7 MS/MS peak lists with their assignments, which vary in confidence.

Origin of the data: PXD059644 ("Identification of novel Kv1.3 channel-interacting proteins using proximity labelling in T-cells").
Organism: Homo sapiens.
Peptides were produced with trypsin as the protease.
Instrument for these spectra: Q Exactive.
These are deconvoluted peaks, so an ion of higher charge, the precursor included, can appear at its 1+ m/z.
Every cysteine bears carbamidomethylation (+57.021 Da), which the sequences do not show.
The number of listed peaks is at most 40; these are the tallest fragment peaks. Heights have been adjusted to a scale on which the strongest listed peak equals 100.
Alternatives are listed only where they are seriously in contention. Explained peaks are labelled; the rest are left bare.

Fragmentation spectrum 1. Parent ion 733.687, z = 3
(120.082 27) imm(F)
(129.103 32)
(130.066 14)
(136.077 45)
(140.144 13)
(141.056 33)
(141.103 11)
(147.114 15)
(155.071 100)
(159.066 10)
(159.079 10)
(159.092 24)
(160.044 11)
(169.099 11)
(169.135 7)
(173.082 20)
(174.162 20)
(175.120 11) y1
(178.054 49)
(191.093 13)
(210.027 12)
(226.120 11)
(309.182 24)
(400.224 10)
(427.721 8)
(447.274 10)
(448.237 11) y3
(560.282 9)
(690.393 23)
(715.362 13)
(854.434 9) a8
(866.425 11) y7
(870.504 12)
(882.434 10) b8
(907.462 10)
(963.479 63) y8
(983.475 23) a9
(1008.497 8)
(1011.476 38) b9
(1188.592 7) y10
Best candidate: PCNRPSGLEPQPGVFDCLR (very likely)
Share of listed intensity explained: 26%
Protein match: Tyrosine-protein kinase ZAP-70 (ZAP70, P43403)

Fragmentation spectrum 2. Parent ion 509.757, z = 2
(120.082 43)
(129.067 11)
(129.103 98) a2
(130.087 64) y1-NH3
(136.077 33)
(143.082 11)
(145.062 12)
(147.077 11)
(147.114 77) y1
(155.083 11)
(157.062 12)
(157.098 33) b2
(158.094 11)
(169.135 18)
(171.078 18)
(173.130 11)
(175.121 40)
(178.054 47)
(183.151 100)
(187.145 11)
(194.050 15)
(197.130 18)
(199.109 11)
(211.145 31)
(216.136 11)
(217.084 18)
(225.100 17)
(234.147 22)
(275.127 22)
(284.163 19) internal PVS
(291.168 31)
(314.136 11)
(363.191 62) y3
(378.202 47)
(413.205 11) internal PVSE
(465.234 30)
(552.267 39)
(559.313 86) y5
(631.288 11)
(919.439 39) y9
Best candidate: VGDSTPVSEK (near certain)
Share of listed intensity explained: 40%
Protein match: Golgi reassembly-stacking protein 2 (GORASP2, Q9H8Y8)

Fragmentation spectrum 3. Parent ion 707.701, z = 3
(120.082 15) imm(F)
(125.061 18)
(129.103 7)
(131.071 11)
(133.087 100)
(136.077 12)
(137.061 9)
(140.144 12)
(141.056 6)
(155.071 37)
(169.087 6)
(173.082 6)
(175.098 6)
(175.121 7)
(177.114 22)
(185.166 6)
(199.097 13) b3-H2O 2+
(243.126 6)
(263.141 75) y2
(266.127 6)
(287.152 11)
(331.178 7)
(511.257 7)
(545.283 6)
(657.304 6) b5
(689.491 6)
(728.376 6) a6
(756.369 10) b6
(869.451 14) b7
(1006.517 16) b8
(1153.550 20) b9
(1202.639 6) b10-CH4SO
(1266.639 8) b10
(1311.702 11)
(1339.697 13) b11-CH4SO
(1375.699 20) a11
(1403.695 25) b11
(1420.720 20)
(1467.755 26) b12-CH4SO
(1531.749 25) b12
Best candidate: EREQNVLHM[+15.9949]LHQILTPF (near certain)
Share of listed intensity explained: 46%
Protein match: Lymphoid-specific helicase (HELLS, Q9NRZ9)

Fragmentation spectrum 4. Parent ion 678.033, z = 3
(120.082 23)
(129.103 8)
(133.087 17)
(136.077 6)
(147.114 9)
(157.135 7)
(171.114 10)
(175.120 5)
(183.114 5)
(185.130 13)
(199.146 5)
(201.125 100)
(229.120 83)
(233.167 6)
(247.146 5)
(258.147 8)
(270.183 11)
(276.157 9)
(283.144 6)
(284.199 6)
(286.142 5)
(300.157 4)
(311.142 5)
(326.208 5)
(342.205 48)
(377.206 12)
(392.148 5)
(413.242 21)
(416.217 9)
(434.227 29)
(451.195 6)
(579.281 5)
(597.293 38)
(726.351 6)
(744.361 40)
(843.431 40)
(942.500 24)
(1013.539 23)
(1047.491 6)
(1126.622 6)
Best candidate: unassigned

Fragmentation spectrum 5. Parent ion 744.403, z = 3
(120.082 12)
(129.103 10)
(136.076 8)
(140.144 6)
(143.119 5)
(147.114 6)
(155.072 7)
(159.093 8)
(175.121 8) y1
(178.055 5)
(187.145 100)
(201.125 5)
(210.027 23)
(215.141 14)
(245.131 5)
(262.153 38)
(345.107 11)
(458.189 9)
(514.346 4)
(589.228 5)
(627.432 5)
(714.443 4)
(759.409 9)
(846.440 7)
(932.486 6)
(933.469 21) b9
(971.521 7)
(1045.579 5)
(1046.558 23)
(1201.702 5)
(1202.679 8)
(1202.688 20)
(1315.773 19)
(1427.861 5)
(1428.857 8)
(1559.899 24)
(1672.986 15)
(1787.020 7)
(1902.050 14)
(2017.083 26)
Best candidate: GGPPPERQ[+0.9840]INLSNIRAGNLAR (long shot) / GGPPPERQINLSNIRAGN[+0.9840]LAR (long shot) / GGPPPERQINLSN[+0.9840]IRAGNLAR (long shot) / GGPPPERQIN[+0.9840]LSNIRAGNLAR (long shot)

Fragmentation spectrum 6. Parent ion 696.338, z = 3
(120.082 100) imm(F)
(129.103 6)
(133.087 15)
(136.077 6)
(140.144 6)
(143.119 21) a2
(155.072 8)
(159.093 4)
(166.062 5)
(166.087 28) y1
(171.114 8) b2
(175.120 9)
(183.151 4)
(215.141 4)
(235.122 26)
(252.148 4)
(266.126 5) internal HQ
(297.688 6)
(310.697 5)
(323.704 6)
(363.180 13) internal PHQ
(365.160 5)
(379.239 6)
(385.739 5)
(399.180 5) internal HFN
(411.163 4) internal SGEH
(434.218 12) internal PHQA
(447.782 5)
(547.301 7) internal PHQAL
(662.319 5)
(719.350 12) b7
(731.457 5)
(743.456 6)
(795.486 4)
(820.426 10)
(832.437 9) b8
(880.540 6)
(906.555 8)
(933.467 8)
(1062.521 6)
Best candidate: GLDPHQALFGTSGEHFNLF (toss-up)

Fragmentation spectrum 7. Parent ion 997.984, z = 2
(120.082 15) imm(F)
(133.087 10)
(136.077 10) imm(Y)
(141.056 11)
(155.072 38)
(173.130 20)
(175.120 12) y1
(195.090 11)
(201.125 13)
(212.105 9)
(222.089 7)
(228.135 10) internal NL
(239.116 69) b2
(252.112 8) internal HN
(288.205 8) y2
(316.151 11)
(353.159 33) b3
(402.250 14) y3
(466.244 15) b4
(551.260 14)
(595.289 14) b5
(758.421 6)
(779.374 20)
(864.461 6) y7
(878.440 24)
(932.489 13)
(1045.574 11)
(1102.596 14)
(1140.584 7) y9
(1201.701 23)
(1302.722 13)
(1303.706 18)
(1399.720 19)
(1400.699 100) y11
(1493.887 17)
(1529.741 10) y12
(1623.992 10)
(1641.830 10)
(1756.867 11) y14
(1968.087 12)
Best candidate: THNLEPYFESFIN[+0.9840]NLR (very likely)
Share of listed intensity explained: 49%
Protein match: Keratin, type II cytoskeletal 1 (KRT1, P04264)